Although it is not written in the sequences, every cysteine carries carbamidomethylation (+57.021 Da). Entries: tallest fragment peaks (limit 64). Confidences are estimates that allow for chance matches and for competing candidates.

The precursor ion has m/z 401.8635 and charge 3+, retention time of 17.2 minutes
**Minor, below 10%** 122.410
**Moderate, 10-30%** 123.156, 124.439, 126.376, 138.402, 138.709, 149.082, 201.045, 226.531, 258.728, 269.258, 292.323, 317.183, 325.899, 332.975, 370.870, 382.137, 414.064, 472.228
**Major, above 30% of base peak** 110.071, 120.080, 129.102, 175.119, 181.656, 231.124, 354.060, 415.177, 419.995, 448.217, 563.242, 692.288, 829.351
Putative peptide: VFKHEDGSER
Probability: 99%
Mods: none; Molecular formula: C51H78N16O18; Monoisotopic mass: 1202.5680 Da; Precursor mass error: +0.6 ppm; Bonds covered: 5 of 9; From protein: DNA-directed RNA polymerase subunit beta' (rpoC, P9WGY7); Protein positions: 1088-1097; Organism: Mycobacterium tuberculosis; Observed mass: 1202.569 Da; Order taken from the database: V1-K3, G7-E9
Identified fragments: 110.071 -> Imm-H, 120.080 -> Imm-F, 175.119 -> y1, 382.137 -> internal HED, 415.177 -> y7^2+, 448.217 -> y4, 563.242 -> y5, 692.288 -> y6, 829.351 -> y7

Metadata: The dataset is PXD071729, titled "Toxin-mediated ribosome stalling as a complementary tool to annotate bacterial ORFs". The sample was taken from Mycobacterium tuberculosis H37Rv. Protease for the digest: trypsin. The mass spectrometer used for acquisition was Orbitrap Eclipse.